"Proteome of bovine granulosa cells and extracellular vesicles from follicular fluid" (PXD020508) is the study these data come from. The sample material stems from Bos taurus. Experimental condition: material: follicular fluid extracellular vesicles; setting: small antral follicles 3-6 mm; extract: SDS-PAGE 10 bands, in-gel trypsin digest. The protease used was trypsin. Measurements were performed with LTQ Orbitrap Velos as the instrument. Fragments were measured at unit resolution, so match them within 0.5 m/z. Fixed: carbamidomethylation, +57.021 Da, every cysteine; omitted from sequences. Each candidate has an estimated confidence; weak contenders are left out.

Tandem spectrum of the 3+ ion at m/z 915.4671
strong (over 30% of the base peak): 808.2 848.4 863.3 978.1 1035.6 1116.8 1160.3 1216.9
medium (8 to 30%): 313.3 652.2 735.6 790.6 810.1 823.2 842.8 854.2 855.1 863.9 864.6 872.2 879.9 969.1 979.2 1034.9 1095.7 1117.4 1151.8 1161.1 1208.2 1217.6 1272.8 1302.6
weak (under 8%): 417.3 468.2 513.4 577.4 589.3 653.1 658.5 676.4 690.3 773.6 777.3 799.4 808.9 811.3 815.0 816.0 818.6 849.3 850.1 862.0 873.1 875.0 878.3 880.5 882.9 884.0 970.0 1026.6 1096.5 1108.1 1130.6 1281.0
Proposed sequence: AIQISYNPDQPSKPNNIESATKNSK [99%]
Chemical formula: C117H190N34O42 | Error: +0.6 ppm | Intensity explained: 57% | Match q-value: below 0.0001 | Protein: Fibrinogen gamma-B chain (FGG, P12799) | Species: Bos taurus | Order taken from the database: A1-I2, P8-D9, P11-K13, P14-I17, S19-A20, T21-K25
Fragment annotation: b3 313.3 | b5 513.4 | y5 577.4 | y12^2 652.2 | b6 676.4 | y7 735.6 | b7-NH3 773.6 | b7 790.6 | y15^2 808.2 | b15-H2O^2 818.6 | y23^3 854.2 | y16-H2O^2 863.3 | y8 864.6 | y16^2 872.2 | y18-H2O^2 969.1 | y18^2 978.1 | y20^2 1116.8 | b10 1130.6 | y21^2 1160.3 | y22^2 1216.9 | y23^2 1281.0 | y12 1302.6